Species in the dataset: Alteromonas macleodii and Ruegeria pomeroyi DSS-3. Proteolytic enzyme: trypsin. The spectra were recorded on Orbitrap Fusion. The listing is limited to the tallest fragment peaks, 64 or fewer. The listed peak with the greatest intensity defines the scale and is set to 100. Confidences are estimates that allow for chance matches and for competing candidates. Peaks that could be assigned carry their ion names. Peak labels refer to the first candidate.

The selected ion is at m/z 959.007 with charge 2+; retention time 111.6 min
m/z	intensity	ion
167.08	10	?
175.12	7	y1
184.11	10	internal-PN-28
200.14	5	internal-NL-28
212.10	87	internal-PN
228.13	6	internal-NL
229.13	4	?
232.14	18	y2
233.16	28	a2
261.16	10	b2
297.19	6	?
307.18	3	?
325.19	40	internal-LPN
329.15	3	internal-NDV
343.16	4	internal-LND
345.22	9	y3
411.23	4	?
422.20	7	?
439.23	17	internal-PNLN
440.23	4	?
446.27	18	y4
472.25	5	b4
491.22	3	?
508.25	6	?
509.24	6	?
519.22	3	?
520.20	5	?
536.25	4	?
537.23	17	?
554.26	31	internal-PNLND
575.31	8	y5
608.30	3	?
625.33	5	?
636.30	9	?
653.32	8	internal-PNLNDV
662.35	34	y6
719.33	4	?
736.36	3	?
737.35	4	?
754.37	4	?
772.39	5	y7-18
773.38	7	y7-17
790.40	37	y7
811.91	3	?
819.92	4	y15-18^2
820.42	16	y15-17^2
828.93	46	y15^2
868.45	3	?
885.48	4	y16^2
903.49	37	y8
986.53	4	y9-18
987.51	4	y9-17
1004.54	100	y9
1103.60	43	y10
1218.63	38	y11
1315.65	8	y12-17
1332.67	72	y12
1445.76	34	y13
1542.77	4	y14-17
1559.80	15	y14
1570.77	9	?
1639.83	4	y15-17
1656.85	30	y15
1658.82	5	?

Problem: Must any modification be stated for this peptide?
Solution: No reportable modification.

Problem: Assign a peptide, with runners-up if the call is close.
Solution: FLPNLNDVTLQSETLGR
Confidence in the match: secure, 99%

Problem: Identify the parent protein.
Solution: Large ribosomal subunit protein bL28 (rpmB, Q5LUS9, Ruegeria pomeroyi), residues 29 to 45.

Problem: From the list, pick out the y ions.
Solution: y1, y2, y3, y4, y5, y6, y7, y8, y9, y10, y11, y12, y13, y14, y15 and y16.

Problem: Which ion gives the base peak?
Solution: At m/z 1004.54: y9, corresponding to the last 9 residues (TLQSETLGR), charge 1+.

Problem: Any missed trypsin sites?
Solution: None present.